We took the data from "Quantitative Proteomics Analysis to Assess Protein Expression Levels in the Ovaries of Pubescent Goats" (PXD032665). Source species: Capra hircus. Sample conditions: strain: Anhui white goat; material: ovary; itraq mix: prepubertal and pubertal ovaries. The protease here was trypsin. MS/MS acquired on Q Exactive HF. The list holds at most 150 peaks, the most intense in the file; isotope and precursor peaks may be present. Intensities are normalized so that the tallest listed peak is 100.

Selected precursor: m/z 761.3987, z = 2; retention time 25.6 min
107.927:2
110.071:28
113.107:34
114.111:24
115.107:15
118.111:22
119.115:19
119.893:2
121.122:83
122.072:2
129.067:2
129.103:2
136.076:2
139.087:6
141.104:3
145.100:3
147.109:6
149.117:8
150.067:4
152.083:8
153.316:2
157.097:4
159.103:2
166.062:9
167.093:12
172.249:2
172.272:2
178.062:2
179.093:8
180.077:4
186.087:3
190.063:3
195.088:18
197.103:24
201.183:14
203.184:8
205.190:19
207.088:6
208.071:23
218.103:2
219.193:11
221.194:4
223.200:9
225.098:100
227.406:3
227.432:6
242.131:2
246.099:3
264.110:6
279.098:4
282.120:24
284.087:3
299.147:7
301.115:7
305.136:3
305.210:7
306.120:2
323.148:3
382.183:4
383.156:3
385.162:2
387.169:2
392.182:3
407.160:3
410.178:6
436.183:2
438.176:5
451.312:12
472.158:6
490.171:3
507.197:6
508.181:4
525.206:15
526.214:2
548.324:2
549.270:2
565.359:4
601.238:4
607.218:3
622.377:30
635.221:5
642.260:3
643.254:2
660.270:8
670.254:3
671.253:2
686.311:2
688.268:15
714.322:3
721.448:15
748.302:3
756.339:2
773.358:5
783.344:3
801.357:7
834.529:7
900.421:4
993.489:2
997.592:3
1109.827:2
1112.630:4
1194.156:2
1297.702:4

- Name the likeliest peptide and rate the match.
  SHGQDYLVGNK[+304.2054] (0.99)

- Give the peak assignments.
  110.071 = immonium H, 113.107 = tag reporter, 114.111 = tag reporter, 115.107 = tag reporter, 118.111 = tag reporter, 119.115 = tag reporter, 121.122 = tag reporter, 129.103 = VG-28 internal, 136.076 = immonium Y, 157.097 = VG internal, 167.093 = HG-28 internal, 186.087 = GQ internal, 195.088 = HG internal, 197.103 = a2, 207.088 = b2-18, 225.098 = b2, 264.110 = b3-18, 279.098 = DY internal, 282.120 = b3, 301.115 = GQD internal, 305.210 = tag ion, 323.148 = HGQ internal, 382.183 = a4, 392.182 = b7-18^2, 410.178 = b4, 438.176 = HGQD internal, 451.312 = y1, 507.197 = b5-18, 508.181 = b5-17, 525.206 = b5, 526.214 = b5+i, 548.324 = y2-17, 565.359 = y2, 622.377 = y3, 660.270 = a6, 670.254 = b6-18, 671.253 = b6-18+i, 688.268 = b6, 721.448 = y4, 773.358 = a7, 783.344 = b7-18, 801.357 = b7, 834.529 = y5, 900.421 = b8, 997.592 = y6, 1112.630 = y7, 1297.702 = y9

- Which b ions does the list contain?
  b2, b3, b4, b5, b6, b7 and b8.

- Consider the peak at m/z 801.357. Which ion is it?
  Peak at m/z 801.357, assigned b7: the first 7 residues (SHGQDYL), charge 1+.